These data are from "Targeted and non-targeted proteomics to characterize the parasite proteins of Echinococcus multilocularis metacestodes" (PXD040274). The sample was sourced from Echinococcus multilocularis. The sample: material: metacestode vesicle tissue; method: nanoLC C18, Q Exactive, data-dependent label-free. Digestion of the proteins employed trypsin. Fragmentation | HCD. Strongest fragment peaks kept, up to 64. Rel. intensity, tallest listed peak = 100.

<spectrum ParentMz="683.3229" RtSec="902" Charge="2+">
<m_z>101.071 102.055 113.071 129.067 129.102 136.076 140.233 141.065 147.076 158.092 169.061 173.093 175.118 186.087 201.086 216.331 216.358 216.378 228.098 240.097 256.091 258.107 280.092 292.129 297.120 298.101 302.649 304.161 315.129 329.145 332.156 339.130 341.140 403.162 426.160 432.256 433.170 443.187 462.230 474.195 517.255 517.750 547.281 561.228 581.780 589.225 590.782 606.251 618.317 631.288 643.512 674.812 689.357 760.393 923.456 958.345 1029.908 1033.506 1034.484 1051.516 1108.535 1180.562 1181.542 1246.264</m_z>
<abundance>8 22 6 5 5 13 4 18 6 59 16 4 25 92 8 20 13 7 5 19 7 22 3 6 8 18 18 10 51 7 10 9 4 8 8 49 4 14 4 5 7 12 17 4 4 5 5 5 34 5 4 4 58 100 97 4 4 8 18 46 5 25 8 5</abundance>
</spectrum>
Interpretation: NAEVAEREYQ(+0.98)R, toss-up
Precursor neutral mass: 1364.631 Da
Fragment annotation:
imm(E)	102.055
imm(Y)	136.076
a2	158.092
b2-17	169.061
y1	175.118
b2	186.087
b3-18	297.120
b3-17	298.101
y2	304.161
b3	315.129
y8-18^2	517.255
y8-17^2	517.750
y9-18^2	581.780
y9^2	590.782
precursor-17^2	674.812
y8-18	1033.506
y8-17	1034.484
y8	1051.516
y9	1180.562